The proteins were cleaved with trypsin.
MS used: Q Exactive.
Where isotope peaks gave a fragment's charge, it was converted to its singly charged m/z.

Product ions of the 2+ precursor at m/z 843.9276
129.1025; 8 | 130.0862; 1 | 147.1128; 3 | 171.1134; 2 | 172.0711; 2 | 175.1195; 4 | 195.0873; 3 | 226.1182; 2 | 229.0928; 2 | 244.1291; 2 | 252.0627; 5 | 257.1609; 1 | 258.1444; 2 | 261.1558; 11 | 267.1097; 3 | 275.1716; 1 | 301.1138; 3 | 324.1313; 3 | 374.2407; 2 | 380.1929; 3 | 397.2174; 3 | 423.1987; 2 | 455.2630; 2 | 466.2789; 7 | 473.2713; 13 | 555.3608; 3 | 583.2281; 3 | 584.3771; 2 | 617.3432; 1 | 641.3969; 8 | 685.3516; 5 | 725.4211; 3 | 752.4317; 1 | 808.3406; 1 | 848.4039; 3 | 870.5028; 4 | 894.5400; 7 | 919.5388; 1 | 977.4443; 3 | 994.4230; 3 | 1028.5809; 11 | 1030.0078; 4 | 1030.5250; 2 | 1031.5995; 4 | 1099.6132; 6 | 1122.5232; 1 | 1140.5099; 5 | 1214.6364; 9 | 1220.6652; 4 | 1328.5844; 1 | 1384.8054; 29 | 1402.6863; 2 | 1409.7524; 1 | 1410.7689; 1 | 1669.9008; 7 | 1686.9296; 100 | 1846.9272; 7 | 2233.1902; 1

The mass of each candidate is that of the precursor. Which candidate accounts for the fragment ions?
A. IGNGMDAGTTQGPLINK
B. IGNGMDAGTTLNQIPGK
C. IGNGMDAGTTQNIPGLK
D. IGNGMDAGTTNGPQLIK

Candidate A.

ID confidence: 99%
Interpreted peaks: 147.11: y1, 261.16: y2, 374.24: y3, 584.38: y5, 641.40: y6, 870.50: y8, 1028.58: y10, 1099.61: y11, 1214.64: y12, 1402.69: y14, 171.11: b2, 129.10: y1-H2O, 130.09: y1-NH3, 244.13: y2-NH3, 752.43: y7-NH3, 257.16: a3